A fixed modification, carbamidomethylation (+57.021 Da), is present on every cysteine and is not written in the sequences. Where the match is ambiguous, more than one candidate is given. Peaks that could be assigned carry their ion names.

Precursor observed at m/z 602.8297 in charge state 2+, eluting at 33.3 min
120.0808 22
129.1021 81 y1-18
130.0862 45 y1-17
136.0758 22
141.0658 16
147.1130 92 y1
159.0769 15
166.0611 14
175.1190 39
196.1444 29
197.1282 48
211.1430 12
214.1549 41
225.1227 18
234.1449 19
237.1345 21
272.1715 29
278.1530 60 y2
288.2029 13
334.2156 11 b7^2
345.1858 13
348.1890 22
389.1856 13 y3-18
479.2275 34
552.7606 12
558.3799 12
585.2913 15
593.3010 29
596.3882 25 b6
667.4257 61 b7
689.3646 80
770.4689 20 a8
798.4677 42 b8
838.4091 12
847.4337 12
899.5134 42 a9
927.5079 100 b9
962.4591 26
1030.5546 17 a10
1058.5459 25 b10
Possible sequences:
1) RVAGVLAMEMK | 99%
Modified residues: none
Formula: C51H93N15O14S2
Calculated monoisotopic mass: 1203.6468 Da
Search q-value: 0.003
Order not fixed by the main ion series: R1-L6

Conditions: Digestion protease: trypsin. Tandem mass spectra were obtained on Orbitrap Exploris 480 by means of HCD fragmentation.